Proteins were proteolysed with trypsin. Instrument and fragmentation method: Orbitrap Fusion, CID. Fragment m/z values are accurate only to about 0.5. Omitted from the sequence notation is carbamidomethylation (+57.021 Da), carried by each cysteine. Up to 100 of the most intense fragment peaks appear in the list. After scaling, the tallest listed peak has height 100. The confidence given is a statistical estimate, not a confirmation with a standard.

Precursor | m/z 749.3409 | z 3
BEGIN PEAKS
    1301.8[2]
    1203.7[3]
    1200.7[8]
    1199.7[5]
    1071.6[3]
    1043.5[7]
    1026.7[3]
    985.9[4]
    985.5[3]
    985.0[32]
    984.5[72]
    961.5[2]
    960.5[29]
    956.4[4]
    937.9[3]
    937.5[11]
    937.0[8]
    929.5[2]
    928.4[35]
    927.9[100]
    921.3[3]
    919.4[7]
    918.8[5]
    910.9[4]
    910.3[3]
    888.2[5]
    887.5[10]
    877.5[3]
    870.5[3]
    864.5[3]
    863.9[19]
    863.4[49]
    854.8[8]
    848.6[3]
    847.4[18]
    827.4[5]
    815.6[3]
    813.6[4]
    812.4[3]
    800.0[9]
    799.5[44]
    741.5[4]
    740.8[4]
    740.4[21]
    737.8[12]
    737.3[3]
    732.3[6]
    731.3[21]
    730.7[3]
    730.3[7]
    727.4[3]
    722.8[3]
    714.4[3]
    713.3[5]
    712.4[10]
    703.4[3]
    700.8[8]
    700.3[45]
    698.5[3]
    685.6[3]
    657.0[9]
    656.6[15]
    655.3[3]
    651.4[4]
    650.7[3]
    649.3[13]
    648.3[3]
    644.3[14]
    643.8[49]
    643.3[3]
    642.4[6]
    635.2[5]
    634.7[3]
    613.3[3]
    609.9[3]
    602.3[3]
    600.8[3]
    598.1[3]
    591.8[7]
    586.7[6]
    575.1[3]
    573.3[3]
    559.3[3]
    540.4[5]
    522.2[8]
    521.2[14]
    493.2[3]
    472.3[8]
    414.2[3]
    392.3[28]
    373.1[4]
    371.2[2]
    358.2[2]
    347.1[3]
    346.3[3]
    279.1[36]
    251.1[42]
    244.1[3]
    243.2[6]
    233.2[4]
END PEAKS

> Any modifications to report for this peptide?
No modification to report.

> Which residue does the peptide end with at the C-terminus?
Arginine (R).

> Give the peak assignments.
{"a2": 251.1, "b2": 279.1, "b3": 392.3, "b4": 521.2, "y4": 540.4, "b10^2": 602.3, "y11^2": 643.8, "b5": 649.3, "y5": 655.3, "y17^3": 656.6, "y12^2": 700.3, "y6": 712.4, "y6 M+1": 713.3, "b6-H2O": 730.3, "b6-NH3": 731.3, "b6-NH3 M+1": 732.3, "y14^2": 799.5, "y7": 827.4, "b7": 847.4, "b7 M+1": 848.6, "y15^2": 863.4, "y16^2": 927.9, "y8": 956.4, "b8": 960.5, "b8 M+1": 961.5, "y17^2": 984.5, "y9": 1043.5, "b10": 1203.7}

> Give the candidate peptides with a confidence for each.
1. DYIEQVVLNESEDGDHVER (secure, 99%)

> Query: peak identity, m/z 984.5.
The ion y17^2 accounts for m/z 984.5: the last 17 residues (IEQVVLNESEDGDHVER), charge 2+.

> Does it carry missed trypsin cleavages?
Missed cleavages: none.

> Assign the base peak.
m/z 927.9 is due to y16^2, that is, the last 16 residues (EQVVLNESEDGDHVER), charge 2+.

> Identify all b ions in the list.
b2, b3, b4, b5, b7, b8 and b10.